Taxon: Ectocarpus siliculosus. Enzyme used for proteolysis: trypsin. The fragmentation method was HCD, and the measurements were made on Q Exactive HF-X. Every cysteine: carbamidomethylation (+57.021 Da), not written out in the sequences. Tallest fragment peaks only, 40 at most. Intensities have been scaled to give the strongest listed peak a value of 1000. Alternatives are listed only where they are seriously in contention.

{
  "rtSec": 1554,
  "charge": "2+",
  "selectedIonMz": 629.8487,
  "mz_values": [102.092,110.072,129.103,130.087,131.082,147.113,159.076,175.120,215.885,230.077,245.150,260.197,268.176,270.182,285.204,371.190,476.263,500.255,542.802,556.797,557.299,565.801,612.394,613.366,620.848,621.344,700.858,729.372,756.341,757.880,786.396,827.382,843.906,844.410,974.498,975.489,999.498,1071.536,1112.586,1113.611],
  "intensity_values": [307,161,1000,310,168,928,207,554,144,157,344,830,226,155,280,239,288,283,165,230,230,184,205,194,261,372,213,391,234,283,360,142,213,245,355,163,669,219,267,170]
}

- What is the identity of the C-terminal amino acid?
  Residue: lysine (K).

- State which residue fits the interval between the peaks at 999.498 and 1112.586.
  Gap of 113.088 observed, consistent with residue mass 113.084 for leucine or isoleucine (L/I).

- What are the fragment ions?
  147.113  y1 +K
260.197  y2 +L
974.498  y9
565.801  y10^2+ +R
285.204  b2 +KR
999.498  b9
500.255  b9^2+
1112.586  b10 +L
556.797  b10^2+
129.103  y1-H2O
130.087  y1-NH3
268.176  b2-NH3
620.848  prec-H2O^2+
131.082  internal SA-CO
159.076  internal SA
557.299  b10^2+ isotope
621.344  prec-H2O^2+ isotope

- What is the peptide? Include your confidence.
  KRPGWSASELK
ID confidence: very high
Other possibilities: none

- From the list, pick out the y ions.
  y1, y2, y9 and y10.

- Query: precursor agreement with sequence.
  Theoretical m/z 629.8488; mass error -0.1 ppm.

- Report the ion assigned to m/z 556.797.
  m/z 556.797 represents b10^2+, namely the first 10 residues (KRPGWSASEL), charge 2+.